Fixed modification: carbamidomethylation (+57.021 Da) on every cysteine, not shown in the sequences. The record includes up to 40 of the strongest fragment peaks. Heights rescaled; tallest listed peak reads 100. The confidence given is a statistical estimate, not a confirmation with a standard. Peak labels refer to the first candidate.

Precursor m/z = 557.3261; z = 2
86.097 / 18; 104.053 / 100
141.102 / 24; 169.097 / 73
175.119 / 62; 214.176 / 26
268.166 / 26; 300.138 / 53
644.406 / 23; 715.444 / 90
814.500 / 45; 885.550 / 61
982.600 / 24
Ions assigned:
- immonium M, 104.053
- y6, 715.444
- internal-PA, 169.097
- y1, 175.119
- y8, 885.550
- b3, 300.138
- internal-PAV, 268.166
- internal-PA-CO, 141.102
- y9, 982.600
- y5, 644.406
- immonium L/I, 86.097
Candidate sequences:
  MPAVAELVKR: 99%
Calculated monoisotopic mass: 1112.6376 Da
Bond coverage: 6 of 9
Precursor neutral mass: 1112.638 Da
Order not shown by the fragments: E6-K9

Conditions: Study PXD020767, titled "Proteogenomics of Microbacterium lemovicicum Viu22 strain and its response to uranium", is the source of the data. Sampled organism(s): Microbacterium sp. LEw-1055. Conditions of this sample: strain: Viu22. Digested with trypsin. The mass spectrometer was Q Exactive HF.